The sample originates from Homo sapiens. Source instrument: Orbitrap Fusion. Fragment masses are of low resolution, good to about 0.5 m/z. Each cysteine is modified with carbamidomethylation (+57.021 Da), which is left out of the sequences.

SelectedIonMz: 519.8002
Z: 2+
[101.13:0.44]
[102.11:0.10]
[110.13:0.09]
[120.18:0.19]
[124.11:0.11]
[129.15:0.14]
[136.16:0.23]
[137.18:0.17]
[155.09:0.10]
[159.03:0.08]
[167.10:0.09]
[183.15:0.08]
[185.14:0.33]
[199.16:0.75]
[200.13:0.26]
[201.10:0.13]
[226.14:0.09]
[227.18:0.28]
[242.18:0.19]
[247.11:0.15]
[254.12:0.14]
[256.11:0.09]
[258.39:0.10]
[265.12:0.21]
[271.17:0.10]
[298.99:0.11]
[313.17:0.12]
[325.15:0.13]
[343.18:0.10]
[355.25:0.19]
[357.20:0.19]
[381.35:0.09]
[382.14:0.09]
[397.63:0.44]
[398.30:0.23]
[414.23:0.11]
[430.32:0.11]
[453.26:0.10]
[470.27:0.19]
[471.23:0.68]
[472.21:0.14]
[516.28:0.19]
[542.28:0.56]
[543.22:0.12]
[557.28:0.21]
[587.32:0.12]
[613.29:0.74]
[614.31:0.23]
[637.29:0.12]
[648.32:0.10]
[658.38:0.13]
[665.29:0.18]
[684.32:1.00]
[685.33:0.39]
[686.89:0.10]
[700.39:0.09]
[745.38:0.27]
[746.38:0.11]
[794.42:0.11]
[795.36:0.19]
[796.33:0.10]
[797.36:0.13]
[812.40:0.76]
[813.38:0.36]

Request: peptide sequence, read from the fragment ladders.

The precursor ion at m/z 519.8002 carries charge 2+, so its neutral mass is 1037.586 Da.

Here is the y series, read from the C-terminus and starting from water plus a proton (19.018):
y ion 185.14: +166.12 = unidentified residues
y ion 256.11: +70.97 = A
y ion 343.18: +87.07 = S
y ion 414.23: +71.05 = A
y ion 471.23: +57.00 = G
y ion 542.28: +71.05 = A
y ion 613.29: +71.01 = A
y ion 684.32: +71.03 = A
y ion 812.40: +128.08 = K/Q
From the final y ion to the full peptide (MH+): 226.19 = a gap (could be E + P, or L/I + L/I, in either order)

In the b series, reading runs from the N-terminus and begins at a proton (1.007):
b2 227.18: +226.17 = a gap (could be E + P, or L/I + L/I, in either order)
b3 355.25: +128.07 = K/Q

Reading, N- to C-terminus: <gap 226.17>(K/Q)AAAGASA<gap 166.12> (unresolved stretches are given as masses).

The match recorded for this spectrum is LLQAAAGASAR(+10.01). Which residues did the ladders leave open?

The gap of 226.17 is LL, calculated 226.168.
The gap of 166.12 is R(+10.01), calculated 166.109.
Total: 1037.586 Da calculated, 1037.586 Da from the precursor.

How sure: 99%
Fragment assignments: y1-H2O = 167.10 | y1 = 185.14 | a2 = 199.16 | b2 = 227.18 | y2 = 256.11 | y3-H2O = 325.15 | y3 = 343.18 | b3 = 355.25 | a4 = 398.30 | y4 = 414.23 | y5-H2O = 453.26 | y5 = 471.23 | y5 isotope = 472.21 | y6 = 542.28 | y6 isotope = 543.22 | y7 = 613.29 | y7 isotope = 614.31 | y8 = 684.32 | y8 isotope = 685.33 | y9-H2O = 794.42 | y9-NH3 = 795.36 | y9-NH3 isotope = 796.33 | y9 = 812.40 | y9 isotope = 813.38